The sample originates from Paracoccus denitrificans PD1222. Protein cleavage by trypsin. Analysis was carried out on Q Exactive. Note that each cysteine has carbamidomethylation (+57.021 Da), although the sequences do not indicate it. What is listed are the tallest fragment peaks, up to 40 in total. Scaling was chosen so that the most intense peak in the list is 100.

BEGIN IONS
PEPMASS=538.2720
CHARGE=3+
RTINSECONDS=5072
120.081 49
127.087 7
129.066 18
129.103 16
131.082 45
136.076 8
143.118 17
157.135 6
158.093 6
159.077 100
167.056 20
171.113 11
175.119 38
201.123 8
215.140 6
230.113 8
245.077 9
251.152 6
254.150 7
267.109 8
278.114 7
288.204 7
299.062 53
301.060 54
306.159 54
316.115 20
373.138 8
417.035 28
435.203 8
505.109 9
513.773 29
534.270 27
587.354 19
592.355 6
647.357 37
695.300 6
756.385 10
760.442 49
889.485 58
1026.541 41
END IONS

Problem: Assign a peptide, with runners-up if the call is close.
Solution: TGAEDIHELLVEMR, probability 0.99

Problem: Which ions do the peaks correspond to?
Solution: 129.066 [internal GA], 131.082 [a2], 158.093 [y1-NH3], 159.077 [b2], 175.119 [y1], 230.113 [b3], 245.077 [internal ED], 251.152 [internal IH], 267.109 [internal HE], 306.159 [y2], 316.115 [internal AED], 373.138 [internal GAED], 435.203 [y3], 513.773 [y8++], 534.270 [y4], 647.357 [y5], 756.385 [y13++], 760.442 [y6], 889.485 [y7], 1026.541 [y8]

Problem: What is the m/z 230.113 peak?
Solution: At m/z 230.113 the ion is b3, which denotes the first 3 residues (TGA), charge 1+.

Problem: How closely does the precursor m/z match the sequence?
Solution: The calculated value is m/z 538.2715, and the resulting error is +0.9 ppm.